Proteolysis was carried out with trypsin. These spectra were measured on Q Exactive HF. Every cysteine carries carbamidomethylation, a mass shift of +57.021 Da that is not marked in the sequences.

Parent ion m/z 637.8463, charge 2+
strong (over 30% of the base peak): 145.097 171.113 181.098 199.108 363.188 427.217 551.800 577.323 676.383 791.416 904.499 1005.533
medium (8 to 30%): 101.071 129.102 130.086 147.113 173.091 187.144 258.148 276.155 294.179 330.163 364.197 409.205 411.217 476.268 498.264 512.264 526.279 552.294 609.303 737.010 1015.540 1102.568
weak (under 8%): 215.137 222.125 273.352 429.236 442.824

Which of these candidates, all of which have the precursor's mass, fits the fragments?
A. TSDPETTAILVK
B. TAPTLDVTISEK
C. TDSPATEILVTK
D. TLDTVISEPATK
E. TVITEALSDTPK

B fits best. b and y ions matched in the spectrum: 1 for A, 11 for B, 1 for C, 3 for D and 1 for E.

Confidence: 0.99
Ions assigned: y_1-H2O at 129.102 | y_1-NH3 at 130.086 | a_2 at 145.097 | y_1 at 147.113 | internal-PT-CO at 171.113 | b_2 at 173.091 | internal-PT-H2O at 181.098 | internal-TL-CO at 187.144 | internal-PT at 199.108 | internal-TL at 215.137 | y_2-H2O at 258.148 | y_2 at 276.155 | internal-TLD at 330.163 | y_3 at 363.188 | internal-PTLD at 427.217 | internal-TLDV at 429.236 | y_4 at 476.268 | y_10^2+ at 551.800 | y_5 at 577.323 | y_6 at 676.383 | y_7 at 791.416 | y_8 at 904.499 | y_9 at 1005.533